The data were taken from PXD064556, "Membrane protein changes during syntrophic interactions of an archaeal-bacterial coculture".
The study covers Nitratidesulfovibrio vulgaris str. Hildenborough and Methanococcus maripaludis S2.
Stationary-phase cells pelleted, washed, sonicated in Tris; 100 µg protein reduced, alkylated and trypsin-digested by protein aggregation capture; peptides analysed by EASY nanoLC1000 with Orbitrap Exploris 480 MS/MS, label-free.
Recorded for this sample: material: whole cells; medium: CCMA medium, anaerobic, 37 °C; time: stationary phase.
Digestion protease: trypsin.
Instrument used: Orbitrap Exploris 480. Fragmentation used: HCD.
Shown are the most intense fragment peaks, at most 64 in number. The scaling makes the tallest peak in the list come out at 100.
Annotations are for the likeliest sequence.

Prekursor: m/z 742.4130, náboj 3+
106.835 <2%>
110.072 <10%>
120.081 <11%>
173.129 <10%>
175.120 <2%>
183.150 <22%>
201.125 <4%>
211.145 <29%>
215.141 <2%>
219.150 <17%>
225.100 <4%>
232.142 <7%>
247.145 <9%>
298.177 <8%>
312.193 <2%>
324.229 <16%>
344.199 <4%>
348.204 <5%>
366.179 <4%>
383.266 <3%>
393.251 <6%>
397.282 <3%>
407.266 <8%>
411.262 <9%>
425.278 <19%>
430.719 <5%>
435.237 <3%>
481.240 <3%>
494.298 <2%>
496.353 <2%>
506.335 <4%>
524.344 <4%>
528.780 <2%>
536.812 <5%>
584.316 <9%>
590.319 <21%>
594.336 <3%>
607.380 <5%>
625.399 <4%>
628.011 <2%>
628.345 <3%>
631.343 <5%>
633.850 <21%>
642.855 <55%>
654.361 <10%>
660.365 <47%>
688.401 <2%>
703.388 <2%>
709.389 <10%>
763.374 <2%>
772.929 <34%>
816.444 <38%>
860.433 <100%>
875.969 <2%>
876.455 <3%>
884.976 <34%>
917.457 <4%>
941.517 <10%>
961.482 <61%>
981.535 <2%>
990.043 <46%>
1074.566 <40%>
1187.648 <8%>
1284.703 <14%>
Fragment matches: 175.120 y1 +R, 232.142 y2 +G, 688.401 y6, 536.812 y9++ +RVE, 1187.648 y10 +D, 772.929 y13++ +PFI, 816.444 y14++ +S, 884.976 y15++ +H, 941.517 y16++ +L, 628.011 y16+++, 990.043 y17++ +P, 660.365 y17+++, 709.389 y18+++ +F, 247.145 b2 +VF, 344.199 b3 +P, 875.969 y15-H2O++, 876.455 y15-NH3++, 981.535 y17-NH3++, 219.150 a2, 348.204 internal-PLH, 435.237 internal-PLHS, 110.072 Imm-H, 120.081 Imm-F, 628.345 y16+++ 13C
Candidate: VFPLHSPFIDRVELITEGR - 99%
Mods: none
Chemical formula: C103H161N27O28
Calculated monoisotopic mass: 2224.2004 Da
Mass error: +7.5 ppm
Matched intensity: 37%
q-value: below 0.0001
Organism: Nitratidesulfovibrio vulgaris
Order taken from the database: P7-I9, R11-E13, L14-E17
Likely also present: SLPLLTPMSEIAGR/2 at m/z 742.92, with 201.125 b2, 298.177 b3, 411.262 b4, 524.344 b5, 625.399 b6, 860.433 y8, 961.482 y9, 1074.566 y10, 1284.703 y12